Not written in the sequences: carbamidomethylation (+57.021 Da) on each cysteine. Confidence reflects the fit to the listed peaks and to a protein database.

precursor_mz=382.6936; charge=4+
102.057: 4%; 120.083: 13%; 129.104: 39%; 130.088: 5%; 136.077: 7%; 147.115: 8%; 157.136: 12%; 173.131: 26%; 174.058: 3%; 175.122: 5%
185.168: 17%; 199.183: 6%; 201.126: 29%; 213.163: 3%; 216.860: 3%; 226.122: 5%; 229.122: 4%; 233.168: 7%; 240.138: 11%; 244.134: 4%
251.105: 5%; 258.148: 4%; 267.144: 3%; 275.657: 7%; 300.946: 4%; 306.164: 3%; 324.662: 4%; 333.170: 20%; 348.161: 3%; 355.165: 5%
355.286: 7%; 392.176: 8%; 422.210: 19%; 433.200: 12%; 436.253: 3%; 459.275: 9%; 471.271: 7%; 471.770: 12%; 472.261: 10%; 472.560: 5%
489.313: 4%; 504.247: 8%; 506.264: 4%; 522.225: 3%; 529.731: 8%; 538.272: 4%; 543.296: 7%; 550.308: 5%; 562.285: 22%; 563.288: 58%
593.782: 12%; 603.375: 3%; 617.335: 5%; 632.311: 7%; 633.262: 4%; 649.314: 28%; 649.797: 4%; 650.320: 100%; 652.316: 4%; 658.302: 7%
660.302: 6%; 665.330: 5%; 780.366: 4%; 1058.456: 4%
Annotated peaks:
- 147.115: y1
- 422.210: y3
- 550.308: y4
- 275.657: y4^2+
- 665.330: y5
- 333.170: y5^2+
- 780.366: y6
- 1058.456: y8
- 529.731: y8^2+
- 593.782: y9^2+
- 658.302: y10^2+
- 213.163: b2
- 129.104: y1-H2O
- 130.088: y1-NH3
- 348.161: y2-NH3
- 267.144: y4-NH3^2+
- 324.662: y5-NH3^2+
- 649.797: y10-NH3^2+
- 185.168: a2
- 522.225: internal-KDYD
- 102.057: E immonium
- 136.077: Y immonium
Sequence: LVEKDYDDKGW[+31.9898]K (prob. 0.90)
PTMs: dioxidation on W11
Formula: C68H102N16O24
Precursor error: +13.1 ppm
Matched intensity: 28%
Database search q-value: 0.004
Organism: Carnobacterium maltaromaticum
Precursor neutral mass: 1526.745 Da
Residues whose order the peaks leave open: L1-V2, D5-Y6, G10-W11

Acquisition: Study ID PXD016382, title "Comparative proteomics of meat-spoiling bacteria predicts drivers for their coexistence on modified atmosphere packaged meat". Experimental condition: material: bacterial cells; medium: meat simulation medium; time: exponential growth phase. Protein cleavage by trypsin. MS2 spectra: HCD, acquired on Q Exactive HF-X.